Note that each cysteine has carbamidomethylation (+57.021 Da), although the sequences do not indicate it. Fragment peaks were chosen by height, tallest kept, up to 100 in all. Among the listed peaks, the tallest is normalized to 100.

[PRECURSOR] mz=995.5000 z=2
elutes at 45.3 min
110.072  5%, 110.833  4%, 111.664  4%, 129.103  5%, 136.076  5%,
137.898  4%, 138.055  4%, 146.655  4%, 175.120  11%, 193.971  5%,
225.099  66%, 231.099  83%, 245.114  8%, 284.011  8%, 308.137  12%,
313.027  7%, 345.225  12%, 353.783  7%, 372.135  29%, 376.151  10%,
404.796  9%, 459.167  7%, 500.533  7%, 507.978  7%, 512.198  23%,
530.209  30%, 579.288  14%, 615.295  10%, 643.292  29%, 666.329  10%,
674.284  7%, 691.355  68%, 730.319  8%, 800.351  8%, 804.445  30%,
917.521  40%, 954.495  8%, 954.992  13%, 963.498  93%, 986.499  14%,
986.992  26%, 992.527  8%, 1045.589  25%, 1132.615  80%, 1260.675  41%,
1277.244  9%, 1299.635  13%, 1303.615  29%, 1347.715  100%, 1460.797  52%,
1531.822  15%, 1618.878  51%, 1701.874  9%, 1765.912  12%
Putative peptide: SHM(ox)SALSQSQLISQMGIR (confidence 0.99)
Mods: oxidation on M3 | Formula: C81H140N26O28S2 | Precursor error: +4.2 ppm | Bonds covered: 13 of 17 | Observed mass: 1988.985 Da | Residues whose order the peaks leave open: S1-H2, S13-M15, G16-I17
Peaks accounted for:
m/z 110.07: immonium H
m/z 175.12: y1+
m/z 225.10: b2+
m/z 308.14: b3-CH4SO+
m/z 345.23: y3+
m/z 372.14: b3+
m/z 459.17: b4+
m/z 512.20: b5-H2O+
m/z 530.21: b5+
m/z 579.29: b6-CH4SO+
m/z 615.30: a6+
m/z 643.29: b6+
m/z 691.36: y6+
m/z 730.32: b7+
m/z 804.45: y7+
m/z 917.52: y8+
m/z 963.50: precursor-CH4SO++
m/z 986.50: precursor-H2O++
m/z 986.99: precursor-NH3++
m/z 1045.59: y9+
m/z 1132.62: y10+
m/z 1260.68: y11+
m/z 1299.64: b12+
m/z 1347.72: y12+
m/z 1460.80: y13+
m/z 1531.82: y14+
m/z 1618.88: y15+
m/z 1765.91: y16+

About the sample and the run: The biological source of the sample is Homo sapiens. Dissociation method: HCD.